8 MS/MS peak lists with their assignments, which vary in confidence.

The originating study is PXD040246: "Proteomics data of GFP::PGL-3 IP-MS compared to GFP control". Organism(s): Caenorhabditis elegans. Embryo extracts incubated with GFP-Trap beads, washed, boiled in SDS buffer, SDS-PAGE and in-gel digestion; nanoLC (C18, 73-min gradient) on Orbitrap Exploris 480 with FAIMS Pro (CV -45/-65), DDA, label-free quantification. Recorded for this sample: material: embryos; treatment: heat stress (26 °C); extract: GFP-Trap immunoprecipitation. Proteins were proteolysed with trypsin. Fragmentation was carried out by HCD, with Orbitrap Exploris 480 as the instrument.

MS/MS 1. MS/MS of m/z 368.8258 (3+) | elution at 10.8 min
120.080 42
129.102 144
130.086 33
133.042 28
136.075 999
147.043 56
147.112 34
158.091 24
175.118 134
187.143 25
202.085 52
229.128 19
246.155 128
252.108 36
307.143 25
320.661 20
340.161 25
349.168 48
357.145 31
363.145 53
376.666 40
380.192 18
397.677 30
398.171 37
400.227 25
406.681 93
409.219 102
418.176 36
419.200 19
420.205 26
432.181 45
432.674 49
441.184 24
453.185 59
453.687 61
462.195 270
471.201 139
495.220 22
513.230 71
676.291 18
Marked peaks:
y1	175.12
y5++	349.17
y6++	406.68
y7++	471.20
y1-NH3	158.09
y3-NH3	400.23
y5-H2O++	340.16
y6-H2O++	397.68
y6-NH3++	398.17
y7-H2O++	462.20
p-NH3+++	363.15
imm(Y)	136.08
Assignment: YEDEINKR + a calcium ion in place of two protons (+37.947 Da) (site open) (strong)

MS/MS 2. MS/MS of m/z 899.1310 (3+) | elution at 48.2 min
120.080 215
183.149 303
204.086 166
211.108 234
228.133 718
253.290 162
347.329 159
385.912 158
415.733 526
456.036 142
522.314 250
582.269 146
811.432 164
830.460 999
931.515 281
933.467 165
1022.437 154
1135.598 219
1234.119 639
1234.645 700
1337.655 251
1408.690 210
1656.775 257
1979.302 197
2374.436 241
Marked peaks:
y4	522.31
y7	830.46
y7++	415.73
y8	931.52
y10	1135.60
y12	1337.66
y13	1408.69
y23++	1234.12
b2	228.13
b2-NH3	211.11
imm(F)	120.08
Assignment: VQPISASNQLFTASN(deam)GFTPPNPHLR isolated at M+1 (strong)

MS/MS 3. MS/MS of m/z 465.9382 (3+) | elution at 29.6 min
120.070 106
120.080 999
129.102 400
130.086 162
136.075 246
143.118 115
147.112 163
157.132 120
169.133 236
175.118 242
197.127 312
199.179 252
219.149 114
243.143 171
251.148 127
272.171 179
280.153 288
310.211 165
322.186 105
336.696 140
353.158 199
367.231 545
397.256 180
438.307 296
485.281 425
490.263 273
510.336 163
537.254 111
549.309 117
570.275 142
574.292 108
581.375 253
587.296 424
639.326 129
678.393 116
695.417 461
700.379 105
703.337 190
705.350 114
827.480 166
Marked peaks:
y1	147.11
y3	397.26
y4	510.34
y5	581.38
y6	695.42
b5	587.30
b6	700.38
y1-H2O	129.10
y1-NH3	130.09
y6-NH3	678.39
internal ALH	322.19
Assignment: C(cam)KQLGINALHIK isolated at M+1 (very strong)

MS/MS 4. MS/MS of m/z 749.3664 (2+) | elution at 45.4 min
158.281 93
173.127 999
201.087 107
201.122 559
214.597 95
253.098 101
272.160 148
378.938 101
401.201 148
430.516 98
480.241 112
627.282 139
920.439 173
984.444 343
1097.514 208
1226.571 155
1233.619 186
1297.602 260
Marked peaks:
y4	480.24
y5	627.28
y8	984.44
y9	1097.51
y10	1226.57
y11	1297.60
b2	201.12
b3	272.16
b4	401.20
y8-CH4SO	920.44
a2	173.13
internal AE	201.09
Assignment: TVAELTQQM(ox)FDAK (very strong)

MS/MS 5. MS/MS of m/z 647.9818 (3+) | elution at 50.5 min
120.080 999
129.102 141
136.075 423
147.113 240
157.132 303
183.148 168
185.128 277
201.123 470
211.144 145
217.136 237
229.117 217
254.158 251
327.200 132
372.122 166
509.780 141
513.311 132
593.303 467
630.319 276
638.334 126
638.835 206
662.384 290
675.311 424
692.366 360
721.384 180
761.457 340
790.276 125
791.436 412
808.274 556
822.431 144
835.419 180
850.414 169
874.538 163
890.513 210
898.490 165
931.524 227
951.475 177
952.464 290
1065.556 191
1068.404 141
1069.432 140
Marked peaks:
y1	147.11
y6	662.38
y7	761.46
y8	874.54
b2	254.16
b7	808.27
b9	1068.40
y1-H2O	129.10
b7-H2O	790.28
imm(Y)	136.08
Assignment: RPSSNC(triox)DPYLVTAMIVK (very weak)

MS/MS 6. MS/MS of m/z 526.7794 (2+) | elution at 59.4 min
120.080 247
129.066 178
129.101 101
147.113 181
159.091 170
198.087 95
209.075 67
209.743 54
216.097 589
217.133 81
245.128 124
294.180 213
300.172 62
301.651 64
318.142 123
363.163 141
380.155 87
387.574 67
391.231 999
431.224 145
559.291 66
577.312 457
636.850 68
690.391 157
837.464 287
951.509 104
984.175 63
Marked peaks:
y1	147.11
y2	294.18
y3	391.23
y4	577.31
y5	690.39
y6	837.46
y7	951.51
b2	216.10
b3	363.16
y1-H2O	129.10
b2-H2O	198.09
internal PF-CO	217.13
internal PF	245.13
internal LW	300.17
imm(F)	120.08
imm(W)	159.09
Assignment: TNFLWPFK (very strong)

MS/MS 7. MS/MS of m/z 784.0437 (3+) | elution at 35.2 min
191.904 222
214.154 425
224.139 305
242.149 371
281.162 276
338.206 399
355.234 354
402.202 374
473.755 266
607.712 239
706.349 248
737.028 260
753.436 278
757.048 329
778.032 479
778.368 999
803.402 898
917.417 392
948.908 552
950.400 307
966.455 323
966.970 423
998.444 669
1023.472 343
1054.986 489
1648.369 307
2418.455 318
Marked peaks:
y6	706.35
y7	803.40
y7++	402.20
y16++	948.91
y17++	998.44
y18++	1054.99
b2	242.15
b3	355.23
b2-H2O	224.14
b3-NH3	338.21
a2	214.15
p-H2O+++	778.03
p-NH3+++	778.37
Assignment: QLIVAC(cam)NKMDSTE(cam)PPFSEAR (very weak); or QLIVAC(cam)NKMD(cam)STEPPFSEAR (very weak)

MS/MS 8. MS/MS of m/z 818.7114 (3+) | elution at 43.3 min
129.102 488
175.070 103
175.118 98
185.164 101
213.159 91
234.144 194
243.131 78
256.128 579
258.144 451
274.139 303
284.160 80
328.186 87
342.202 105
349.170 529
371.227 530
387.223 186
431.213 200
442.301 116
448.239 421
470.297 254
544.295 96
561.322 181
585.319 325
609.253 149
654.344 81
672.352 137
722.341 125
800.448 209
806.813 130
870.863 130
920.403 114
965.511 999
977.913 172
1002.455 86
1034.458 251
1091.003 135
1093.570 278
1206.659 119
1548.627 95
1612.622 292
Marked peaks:
y5	609.25
y6	722.34
y13	1612.62
y13++	806.81
y14++	870.86
y15++	920.40
y16++	977.91
y17++	1034.46
y18++	1091.00
b2	175.07
b3	274.14
b4	387.22
y1-H2O	129.10
y2-H2O	258.14
y13-CH4SO	1548.63
y17-CH4SO++	1002.46
b3-H2O	256.13
internal LDV	328.19
internal ILD	342.20
Assignment: SSVILDVKPW(diox)DDETDLGEM(ox)EK (very weak)